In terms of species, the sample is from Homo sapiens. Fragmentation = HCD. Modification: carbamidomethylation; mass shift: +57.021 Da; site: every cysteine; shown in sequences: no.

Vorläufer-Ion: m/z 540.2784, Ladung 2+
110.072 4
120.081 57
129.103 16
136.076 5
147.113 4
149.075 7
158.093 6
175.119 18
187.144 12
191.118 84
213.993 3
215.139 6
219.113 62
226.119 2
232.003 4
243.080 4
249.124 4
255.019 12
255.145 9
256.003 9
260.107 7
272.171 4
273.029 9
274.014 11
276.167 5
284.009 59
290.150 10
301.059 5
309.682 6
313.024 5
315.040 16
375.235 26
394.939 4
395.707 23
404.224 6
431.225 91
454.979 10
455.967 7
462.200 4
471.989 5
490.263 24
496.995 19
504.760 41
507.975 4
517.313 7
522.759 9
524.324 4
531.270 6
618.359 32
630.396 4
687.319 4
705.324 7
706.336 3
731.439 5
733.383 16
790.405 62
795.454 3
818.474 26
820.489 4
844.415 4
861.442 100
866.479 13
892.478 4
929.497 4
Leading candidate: AFAGDKDVTR
Confidence: 0.99
PTMs: none
Formula: C46H74N14O16
Backbone bonds with an ion: 9 of 9
Protein: Cerebellin-4 (CBLN4, Q9NTU7)
Location: 149-158
Observed mass: 1078.542 Da
Residues whose order the peaks leave open: none
What each peak is: 175.119 [y1]; 276.167 [y2]; 375.235 [y3]; 490.263 [y4]; 618.359 [y5]; 309.682 [y5(2+)]; 733.383 [y6]; 790.405 [y7]; 395.707 [y7(2+)]; 861.442 [y8]; 431.225 [y8(2+)]; 504.760 [y9(2+)]; 219.113 [b2]; 290.150 [b3]; 462.200 [b5]; 705.324 [b7]; 158.093 [y1-17]; 844.415 [y8-17]; 191.118 [a2]; 531.270 [p-18(2+)]; 120.081 [immonium F]